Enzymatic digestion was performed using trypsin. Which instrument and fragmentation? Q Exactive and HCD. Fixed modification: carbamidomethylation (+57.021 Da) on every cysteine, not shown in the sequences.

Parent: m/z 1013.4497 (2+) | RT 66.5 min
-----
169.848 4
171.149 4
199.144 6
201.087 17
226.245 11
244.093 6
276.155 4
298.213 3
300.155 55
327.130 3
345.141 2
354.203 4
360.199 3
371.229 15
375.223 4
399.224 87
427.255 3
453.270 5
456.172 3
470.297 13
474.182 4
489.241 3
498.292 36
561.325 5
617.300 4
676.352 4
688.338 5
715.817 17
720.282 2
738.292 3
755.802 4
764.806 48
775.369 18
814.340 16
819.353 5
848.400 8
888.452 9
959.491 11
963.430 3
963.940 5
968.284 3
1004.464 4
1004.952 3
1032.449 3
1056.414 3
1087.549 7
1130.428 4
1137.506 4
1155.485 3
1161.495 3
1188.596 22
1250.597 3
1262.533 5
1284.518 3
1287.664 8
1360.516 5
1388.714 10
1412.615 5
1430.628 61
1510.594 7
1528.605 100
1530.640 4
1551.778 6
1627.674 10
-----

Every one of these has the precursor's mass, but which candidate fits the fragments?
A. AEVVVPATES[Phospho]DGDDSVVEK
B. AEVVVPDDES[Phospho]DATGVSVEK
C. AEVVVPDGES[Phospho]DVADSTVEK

It's A: AEVVVPATES[Phospho]DGDDSVVEK. The matched b and y ions number 16 for A, 11 for B and 10 for C.

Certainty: 0.98
Fragment annotation: internal-VV-CO at 171.149; internal-VV at 199.144; b2 at 201.087; y2 at 276.155; internal-VVV at 298.213; b3 at 300.155; a4 at 371.229; y3 at 375.223; b4 at 399.224; internal-EVVV at 427.255; a5 at 470.297; b5 at 498.292; y5 at 561.325; y6 at 676.352; y14-H3PO4 2+ at 715.817; y14-H2O 2+ at 755.802; y14 2+ at 764.806; y15 2+ at 814.340; y8 at 848.400; y9 at 963.430; y10-H3PO4 at 1032.449; y10 at 1130.428; y11-H3PO4 at 1161.495; y12-H3PO4 at 1262.533; y12 at 1360.516; y14-H3PO4 at 1430.628; y14-H2O at 1510.594; y14 at 1528.605; y15 at 1627.674
Likely also present: NETEYTVTQAISAQEANR [z=2] - b2 at 244.093; b3 at 345.141; y3 at 360.199; b4 at 474.182; y4 at 489.241; y5 at 617.300; y6 at 688.338; b6 at 738.292; y7 at 775.369; y8 at 888.452; y9 at 959.491; y10 at 1087.549; b10 at 1137.506; y11 at 1188.596; b11 at 1250.597; y12 at 1287.664; y13 at 1388.714; y14 at 1551.778